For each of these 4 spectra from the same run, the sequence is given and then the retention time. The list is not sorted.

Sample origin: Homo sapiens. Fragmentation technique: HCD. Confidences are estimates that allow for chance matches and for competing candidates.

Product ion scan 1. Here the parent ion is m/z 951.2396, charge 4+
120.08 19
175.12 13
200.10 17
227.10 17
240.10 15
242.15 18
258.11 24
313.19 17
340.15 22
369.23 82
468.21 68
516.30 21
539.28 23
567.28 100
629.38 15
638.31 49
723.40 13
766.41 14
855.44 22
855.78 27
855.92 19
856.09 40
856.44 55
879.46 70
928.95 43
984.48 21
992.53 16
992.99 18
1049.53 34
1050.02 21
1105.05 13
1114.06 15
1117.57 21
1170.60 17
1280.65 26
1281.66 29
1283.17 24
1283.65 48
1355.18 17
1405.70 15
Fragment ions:
175.12  y(1)
369.23  y(3)
516.30  y(4)
629.38  y(5)
1117.57  y(9)
1280.65  y(10)
928.95  y(15)++
992.99  y(16)++
1049.53  y(17)++
1355.18  y(23)++
1405.70  y(24)++
340.15  b(3)
468.21  b(4)
567.28  b(5)
638.31  b(6)
879.46  b(8)
992.53  b(9)
984.48  y(16)-NH3++
1105.05  y(18)-NH3++
539.28  a(5)
200.10  int. AQ
227.10  int. PE
240.10  int. EQ-H2O
242.15  int. QL
258.11  int. EQ
313.19  int. AQL
120.08  immonium F
1281.66  y(10) 13C
Best hit: (-17.03)-QVEQVAQLLTGSPELQLQFSNDIYSTYHLFPPR (confidence 0.90)
Recorded at 58.0 min

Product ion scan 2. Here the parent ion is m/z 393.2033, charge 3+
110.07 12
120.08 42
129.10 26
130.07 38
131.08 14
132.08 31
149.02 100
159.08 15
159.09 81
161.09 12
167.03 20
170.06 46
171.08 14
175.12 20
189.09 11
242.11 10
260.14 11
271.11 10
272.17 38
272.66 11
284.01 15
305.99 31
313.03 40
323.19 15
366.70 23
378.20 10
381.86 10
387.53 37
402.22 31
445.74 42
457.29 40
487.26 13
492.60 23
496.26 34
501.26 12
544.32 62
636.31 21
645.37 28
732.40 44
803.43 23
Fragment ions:
175.12  y(1)
272.17  y(2)
457.29  y(4)
544.32  y(5)
272.66  y(5)++
645.37  y(6)
323.19  y(6)++
732.40  y(7)
366.70  y(7)++
803.43  y(8)
402.22  y(8)++
445.74  y(9)++
496.26  y(10)++
487.26  y(10)-H2O++
260.14  a(2)
387.53  parent-NH3+++
131.08  int. SA-CO
159.08  int. SA
161.09  int. TS-CO
171.08  int. TS-H2O
189.09  int. TS
159.09  immonium W
Best hit: WTSASTSGKPR (confidence 0.99)
Recorded at 24.1 min

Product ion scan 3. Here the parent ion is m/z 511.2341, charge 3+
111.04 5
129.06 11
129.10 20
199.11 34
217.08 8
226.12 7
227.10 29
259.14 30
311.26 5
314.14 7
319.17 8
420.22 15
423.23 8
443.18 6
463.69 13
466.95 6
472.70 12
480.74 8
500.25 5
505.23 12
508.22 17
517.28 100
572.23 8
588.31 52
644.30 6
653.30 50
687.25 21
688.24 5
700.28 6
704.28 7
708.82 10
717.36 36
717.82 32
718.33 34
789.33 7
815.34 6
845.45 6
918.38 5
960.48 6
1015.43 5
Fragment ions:
319.17  y(3)
420.22  y(4)
517.28  y(5)
259.14  y(5)++
588.31  y(6)
717.36  y(7)
845.45  y(8)
423.23  y(8)++
960.48  y(9)
480.74  y(9)++
653.30  y(12)++
717.82  y(13)++
227.10  b(2)
314.14  b(3)
443.18  b(4)
572.23  b(5)
687.25  b(6)
472.70  b(8)++
1015.43  b(9)
508.22  b(9)++
500.25  y(5)-NH3
644.30  y(12)-H2O++
708.82  y(13)-H2O++
463.69  b(8)-H2O++
199.11  a(2)
505.23  parent-H2O+++
217.08  int. ES
718.33  y(13)++ 13C
Best hit: PESEEDKEAPTGSR (confidence 0.99)
Recorded at 23.2 min

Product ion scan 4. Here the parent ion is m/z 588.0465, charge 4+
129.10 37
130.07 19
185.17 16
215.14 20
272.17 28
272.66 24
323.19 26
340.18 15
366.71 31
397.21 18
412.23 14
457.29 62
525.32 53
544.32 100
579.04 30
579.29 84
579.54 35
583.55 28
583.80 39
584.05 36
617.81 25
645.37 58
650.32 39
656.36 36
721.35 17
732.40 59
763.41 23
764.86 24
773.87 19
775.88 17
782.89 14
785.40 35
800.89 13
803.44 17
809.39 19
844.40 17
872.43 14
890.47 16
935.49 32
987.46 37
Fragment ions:
272.17  y(2)
457.29  y(4)
544.32  y(5)
272.66  y(5)++
645.37  y(6)
323.19  y(6)++
732.40  y(7)
366.71  y(7)++
803.44  y(8)
890.47  y(9)
617.81  y(12)++
782.89  y(15)++
412.23  b(4)
525.32  b(5)
656.36  b(6)
785.40  b(7)
872.43  b(8)
987.46  b(9)
773.87  b(14)++
809.39  b(15)++
721.35  b(13)-H2O++
764.86  b(14)-H2O++
583.55  parent-H2O++++
583.80  parent-NH3++++
584.05  parent-NH3++++ 13C
Best hit: RPASIMESDKGWTSASTSGKPR (confidence 0.99)
Recorded at 32.4 min